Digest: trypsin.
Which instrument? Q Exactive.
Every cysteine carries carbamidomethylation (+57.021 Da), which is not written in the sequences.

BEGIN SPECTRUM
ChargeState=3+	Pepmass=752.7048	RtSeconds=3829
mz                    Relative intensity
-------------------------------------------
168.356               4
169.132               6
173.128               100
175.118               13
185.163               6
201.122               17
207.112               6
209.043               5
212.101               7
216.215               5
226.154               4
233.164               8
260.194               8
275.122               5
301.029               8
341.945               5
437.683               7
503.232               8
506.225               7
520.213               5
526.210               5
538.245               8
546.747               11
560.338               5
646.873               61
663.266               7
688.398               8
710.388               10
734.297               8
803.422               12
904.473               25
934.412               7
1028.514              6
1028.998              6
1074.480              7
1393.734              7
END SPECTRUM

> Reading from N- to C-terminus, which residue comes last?
Lysine [K].

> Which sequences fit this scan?
TVCDIHHAASFITDQTQALK (prob. 99%)

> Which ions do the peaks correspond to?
{"173.13": "a2", "201.12": "b2", "260.19": "y2", "275.12": "int(HH)", "503.23": "b9^2", "526.21": "int(CDIH)", "546.75": "b10^2", "560.34": "y5", "688.40": "y6", "803.42": "y7", "904.47": "y8", "934.41": "b8", "1028.51": "y18^2", "1074.48": "b10-H2O", "1393.73": "y13"}

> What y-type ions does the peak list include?
y2, y5, y6, y7, y8, y13 and y18.

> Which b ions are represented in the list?
b2, b8, b9 and b10.